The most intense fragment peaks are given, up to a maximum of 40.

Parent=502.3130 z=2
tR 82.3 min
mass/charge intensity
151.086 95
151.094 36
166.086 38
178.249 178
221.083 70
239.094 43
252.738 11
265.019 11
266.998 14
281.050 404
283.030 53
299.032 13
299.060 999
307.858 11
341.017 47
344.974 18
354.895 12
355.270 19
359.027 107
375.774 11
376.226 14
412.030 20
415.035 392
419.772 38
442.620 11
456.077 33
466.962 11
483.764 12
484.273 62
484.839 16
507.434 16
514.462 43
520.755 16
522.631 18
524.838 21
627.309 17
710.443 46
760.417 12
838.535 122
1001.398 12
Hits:
#1 AELAVILKF: 0.50
#2 IVPSSIIKF: 0.10
More than one sequence is compatible with the scan.
What each peak is (top candidate): 166.086 (y1) | 484.273 (b5) | 710.443 (b7) | 838.535 (b8) | 419.772 (b8^2+)

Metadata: Biological source: Homo sapiens. Recorded for this sample: material: CD34-enriched hematopoietic progenitor cells from mobilized blood; clinical group: benign (no hematological malignancy); extract: HLA class I peptides (W6/32 immunoaffinity); method: nano-LC-MS/MS, Orbitrap Fusion Lumos, CID, positive. Sample preparation did not include digestion with a protease. The fragmentation method was CID.